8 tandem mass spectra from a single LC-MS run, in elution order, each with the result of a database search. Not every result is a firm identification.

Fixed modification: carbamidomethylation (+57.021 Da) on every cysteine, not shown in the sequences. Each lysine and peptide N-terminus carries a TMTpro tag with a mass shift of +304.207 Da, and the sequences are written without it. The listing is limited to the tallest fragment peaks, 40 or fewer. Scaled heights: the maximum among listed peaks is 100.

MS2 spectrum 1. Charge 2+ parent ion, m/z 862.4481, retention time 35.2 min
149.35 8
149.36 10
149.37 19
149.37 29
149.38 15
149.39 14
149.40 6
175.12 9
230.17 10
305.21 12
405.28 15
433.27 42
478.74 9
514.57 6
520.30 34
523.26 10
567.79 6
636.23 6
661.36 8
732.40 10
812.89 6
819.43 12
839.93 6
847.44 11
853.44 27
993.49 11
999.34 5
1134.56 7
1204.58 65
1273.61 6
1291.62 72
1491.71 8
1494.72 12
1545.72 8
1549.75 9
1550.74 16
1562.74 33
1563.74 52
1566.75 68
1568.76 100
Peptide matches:
#1 QSPNSSSAAASVASR [confident, 99%]
Molecular formula: C63[13C]7H119N21[15N]2O27 | Calculated monoisotopic mass: 1722.8821 Da | Cleavages seen: 8 of 14 | Measured neutral mass: 1722.882 Da
Labelled peaks: y1 = 175.12; intact tag = 305.21; a1 = 405.28; b1 = 433.27; b2 = 520.30; y7 = 661.36; y8 = 732.40; y9 = 819.43; p-H2O(2+) = 853.44; y11 = 993.49; b9 = 1134.56; y13 = 1204.58; y14-H2O = 1273.61; y14 = 1291.62

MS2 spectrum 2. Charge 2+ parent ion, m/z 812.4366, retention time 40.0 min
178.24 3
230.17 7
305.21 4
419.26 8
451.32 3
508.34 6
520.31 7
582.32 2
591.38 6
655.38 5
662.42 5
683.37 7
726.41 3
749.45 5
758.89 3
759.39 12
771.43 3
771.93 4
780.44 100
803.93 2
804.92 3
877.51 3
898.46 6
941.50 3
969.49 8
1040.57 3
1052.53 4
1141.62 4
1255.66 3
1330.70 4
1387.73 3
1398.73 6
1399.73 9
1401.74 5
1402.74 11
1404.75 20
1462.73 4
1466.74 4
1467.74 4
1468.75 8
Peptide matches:
#1 NTYQSAM(ox)GK [confident, 99%]
Molecular formula: C57[13C]14H116N14[15N]4O22S | Calculated monoisotopic mass: 1622.8583 Da | Cleavages seen: 7 of 8 | Measured neutral mass: 1622.859 Da
Labelled peaks: intact tag = 305.21; b1 = 419.26; y1 = 451.32; y2 = 508.34; b2 = 520.31; y3-CH4SO = 591.38; y3 = 655.38; y4-CH4SO = 662.42; b3 = 683.37; y4 = 726.41; y5-CH4SO = 749.45; p-CH4SO(2+) = 780.44; p-NH3(2+) = 803.93; y6-CH4SO = 877.51; b5 = 898.46; y6 = 941.50; b6 = 969.49; y7-CH4SO = 1040.57; b7-CH4SO = 1052.53; y8-CH4SO = 1141.62

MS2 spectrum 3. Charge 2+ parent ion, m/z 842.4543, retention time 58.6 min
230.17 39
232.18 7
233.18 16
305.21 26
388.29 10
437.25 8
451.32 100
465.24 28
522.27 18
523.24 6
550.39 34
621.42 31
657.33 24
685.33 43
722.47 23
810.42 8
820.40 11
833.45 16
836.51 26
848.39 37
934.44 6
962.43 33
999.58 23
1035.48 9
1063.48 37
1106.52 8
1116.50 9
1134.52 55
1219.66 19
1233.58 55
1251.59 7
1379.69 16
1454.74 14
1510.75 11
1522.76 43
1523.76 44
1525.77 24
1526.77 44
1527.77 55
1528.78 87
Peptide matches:
#1 CGYYNTAVK [confident, 99%]
Molecular formula: C63[13C]14H120N14[15N]4O21S | Calculated monoisotopic mass: 1682.8947 Da | Cleavages seen: 8 of 8 | Measured neutral mass: 1682.894 Da
Labelled peaks: intact tag = 305.21; a1 = 437.25; y1 = 451.32; b1 = 465.24; b2 = 522.27; y2 = 550.39; y3 = 621.42; a3 = 657.33; b3 = 685.33; y4 = 722.47; a4 = 820.40; p-H2O(2+) = 833.45; y5 = 836.51; b4 = 848.39; a5 = 934.44; b5 = 962.43; y6 = 999.58; a6 = 1035.48; b6 = 1063.48; a7 = 1106.52; b7-H2O = 1116.50; b7 = 1134.52; y8 = 1219.66; b8 = 1233.58

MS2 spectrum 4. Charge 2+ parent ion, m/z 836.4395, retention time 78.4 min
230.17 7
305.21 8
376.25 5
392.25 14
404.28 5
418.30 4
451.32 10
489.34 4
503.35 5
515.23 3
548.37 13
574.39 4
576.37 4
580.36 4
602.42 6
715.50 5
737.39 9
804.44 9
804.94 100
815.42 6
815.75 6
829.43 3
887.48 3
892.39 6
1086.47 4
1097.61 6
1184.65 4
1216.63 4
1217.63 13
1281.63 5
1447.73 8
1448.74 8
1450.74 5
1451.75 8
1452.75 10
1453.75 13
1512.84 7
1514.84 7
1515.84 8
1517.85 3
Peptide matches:
#1 SPIM(ox)ADFSSQIR [tentative, 60%]
Measured neutral mass: 1670.864 Da
Labelled peaks: intact tag = 305.21; b1 = 392.25; a3 = 574.39; y6 = 737.39; p-CH4SO(2+) = 804.44; y11-CH4SO = 1216.63

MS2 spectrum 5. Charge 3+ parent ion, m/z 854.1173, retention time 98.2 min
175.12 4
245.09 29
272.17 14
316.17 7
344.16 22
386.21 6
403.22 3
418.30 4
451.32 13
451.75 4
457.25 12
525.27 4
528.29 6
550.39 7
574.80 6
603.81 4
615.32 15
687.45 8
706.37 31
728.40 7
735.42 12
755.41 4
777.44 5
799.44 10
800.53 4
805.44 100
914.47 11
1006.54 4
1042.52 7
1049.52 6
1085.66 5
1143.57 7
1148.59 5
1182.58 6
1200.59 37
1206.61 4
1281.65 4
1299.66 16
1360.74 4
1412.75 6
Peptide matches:
#1 NASEVPM(ox)VLVGTQDAISAANPR [confident, 99%]
Molecular formula: C102[13C]7H183N29[15N]2O37S | Calculated monoisotopic mass: 2559.3287 Da | Cleavages seen: 17 of 21 | Measured neutral mass: 2559.330 Da
Labelled peaks: y1 = 175.12; internal PM(ox) = 245.09; y2 = 272.17; internal VPM(ox) = 344.16; y3 = 386.21; y4 = 457.25; y5 = 528.29; y6 = 615.32; b4 = 706.37; y7 = 728.40; a5 = 777.44; y8 = 799.44; b5 = 805.44; y9 = 914.47; y10 = 1042.52; b7 = 1049.52; y11 = 1143.57; b8 = 1148.59; y12-H2O = 1182.58; y12 = 1200.59; y13-H2O = 1281.65; y13 = 1299.66; b10 = 1360.74; y14 = 1412.75

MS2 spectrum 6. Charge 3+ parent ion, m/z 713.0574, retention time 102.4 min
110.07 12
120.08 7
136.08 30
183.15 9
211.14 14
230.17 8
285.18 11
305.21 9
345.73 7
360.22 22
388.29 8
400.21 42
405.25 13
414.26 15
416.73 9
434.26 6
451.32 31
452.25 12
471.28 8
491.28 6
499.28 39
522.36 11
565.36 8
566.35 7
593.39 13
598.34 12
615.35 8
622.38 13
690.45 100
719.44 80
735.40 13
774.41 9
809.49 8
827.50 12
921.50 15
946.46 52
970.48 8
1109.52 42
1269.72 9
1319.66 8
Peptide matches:
#1 EGPWGDYPLVPGNK [confident, 99%]
Molecular formula: C87[13C]14H151N19[15N]4O27 | Calculated monoisotopic mass: 2136.1501 Da | Cleavages seen: 10 of 13 | Measured neutral mass: 2136.150 Da
Labelled peaks: immonium Y = 136.08; internal PL-CO = 183.15; internal PL = 211.14; intact tag = 305.21; y4(2+) = 360.22; b1 = 434.26; y1 = 451.32; b2 = 491.28; y2 = 565.36; y3 = 622.38; y4 = 719.44; b4 = 774.41; b6 = 946.46; b7 = 1109.52; b9 = 1319.66

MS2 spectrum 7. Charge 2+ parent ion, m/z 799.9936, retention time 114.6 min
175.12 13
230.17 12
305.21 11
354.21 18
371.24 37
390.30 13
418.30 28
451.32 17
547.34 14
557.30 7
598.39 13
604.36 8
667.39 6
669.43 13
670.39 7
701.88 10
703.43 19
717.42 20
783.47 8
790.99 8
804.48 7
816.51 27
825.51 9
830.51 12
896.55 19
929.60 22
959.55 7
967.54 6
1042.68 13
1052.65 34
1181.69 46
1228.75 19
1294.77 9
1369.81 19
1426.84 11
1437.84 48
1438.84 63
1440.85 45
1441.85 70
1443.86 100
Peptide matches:
#1 IEGVLLLGEPVR [confident, 99%]
Molecular formula: C67[13C]7H128N16[15N]2O20 | Calculated monoisotopic mass: 1597.9728 Da | Cleavages seen: 9 of 11 | Measured neutral mass: 1597.973 Da
Labelled peaks: y1 = 175.12; intact tag = 305.21; y3-NH3 = 354.21; y3 = 371.24; a1 = 390.30; b1 = 418.30; b2 = 547.34; y5 = 557.30; b3 = 604.36; y6 = 670.39; b4 = 703.43; y7 = 783.47; p-H2O(2+) = 790.99; b5 = 816.51; y8 = 896.55; b6 = 929.60; b7 = 1042.68; y10 = 1052.65; y11 = 1181.69; b9 = 1228.75

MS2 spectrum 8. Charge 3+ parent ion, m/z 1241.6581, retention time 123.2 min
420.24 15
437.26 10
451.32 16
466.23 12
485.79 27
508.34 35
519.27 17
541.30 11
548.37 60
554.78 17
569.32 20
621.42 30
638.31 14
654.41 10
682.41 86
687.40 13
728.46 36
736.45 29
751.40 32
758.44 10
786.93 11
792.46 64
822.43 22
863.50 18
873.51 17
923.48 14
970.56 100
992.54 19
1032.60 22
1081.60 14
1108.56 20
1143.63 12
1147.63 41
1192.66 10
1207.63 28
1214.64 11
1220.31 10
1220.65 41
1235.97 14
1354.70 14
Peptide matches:
#1 YTLPPGVDPTQVSSSLSPEGTLTVEAPM(ox)PK [fairly confident, 90%]
Molecular formula: C153[13C]14H270N34[15N]4O54S | Calculated monoisotopic mass: 3721.9621 Da | Cleavages seen: 10 of 29 | Measured neutral mass: 3721.952 Da
Labelled peaks: y1 = 451.32; internal PPGVD = 466.23; y2 = 548.37; b2 = 569.32; a3 = 654.41; b3 = 682.41; y4-CH4SO = 728.46; y4 = 792.46; y5 = 863.50; y6 = 992.54; b7 = 1032.60; b8 = 1147.63; y8 = 1192.66; p-NH3(3+) = 1235.97

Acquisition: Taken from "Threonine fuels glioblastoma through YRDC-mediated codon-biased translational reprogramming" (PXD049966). Sample organism: Homo sapiens. Conditions of this sample: strain: GSC456; material: glioblastoma stem cells; health: glioblastoma; fraction: 04. Digestion of the proteins employed trypsin. Peptides were fragmented with HCD and the spectra were recorded on Orbitrap Fusion Lumos.